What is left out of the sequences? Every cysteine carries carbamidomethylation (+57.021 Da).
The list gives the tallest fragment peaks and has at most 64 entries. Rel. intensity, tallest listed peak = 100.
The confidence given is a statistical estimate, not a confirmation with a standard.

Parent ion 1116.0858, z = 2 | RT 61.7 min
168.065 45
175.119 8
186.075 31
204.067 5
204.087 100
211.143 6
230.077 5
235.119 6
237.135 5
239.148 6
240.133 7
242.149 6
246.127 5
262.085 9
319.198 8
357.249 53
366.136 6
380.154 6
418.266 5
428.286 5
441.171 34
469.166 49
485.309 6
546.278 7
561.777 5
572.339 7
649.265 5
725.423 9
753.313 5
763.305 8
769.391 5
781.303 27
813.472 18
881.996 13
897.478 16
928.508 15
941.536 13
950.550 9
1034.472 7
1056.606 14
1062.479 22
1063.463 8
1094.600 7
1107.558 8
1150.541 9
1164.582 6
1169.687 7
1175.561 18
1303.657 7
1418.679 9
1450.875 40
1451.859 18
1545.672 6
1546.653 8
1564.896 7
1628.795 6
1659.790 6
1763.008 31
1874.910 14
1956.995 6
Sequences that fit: {"[Acetyl]-SSDHPTNPALLKDIQSGAPLK": "very high"}
PTMs: acetylation on the N-terminus; Chemical formula: C97H159N27O33; Mass error: -1.0 ppm; Bond coverage: 12 of 20; From protein: Thymosin beta (DPMN_113171, A0A9D4KH13); Location: 2-22; Organism: Dreissena polymorpha; Order not fixed by the main ion series: S1-D3, P5-T6, P8-L10, I14-Q15, P19-K21
Fragment ions:
357.249  y3
428.286  y4
485.309  y5
572.339  y6
813.472  y8
928.508  y9
1056.606  y10
1169.687  y11
1450.875  y14
1564.896  y15
1763.008  y17
881.996  y17(2+)
950.550  y18(2+)
469.166  b4
781.303  b7
1062.479  b10
1175.561  b11
1303.657  b12
1418.679  b13
1874.910  b18
941.536  y18-18(2+)
649.265  b6-18
763.305  b7-18
441.171  a4
753.313  a7
1107.558  precursor-17(2+)
211.143  int(PL)
235.119  int(HP)
242.149  int(IQ)

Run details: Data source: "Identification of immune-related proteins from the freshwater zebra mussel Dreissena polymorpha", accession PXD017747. The specimen is from Dreissena polymorpha. Enzyme: trypsin. Tandem mass spectra were obtained on Q Exactive HF.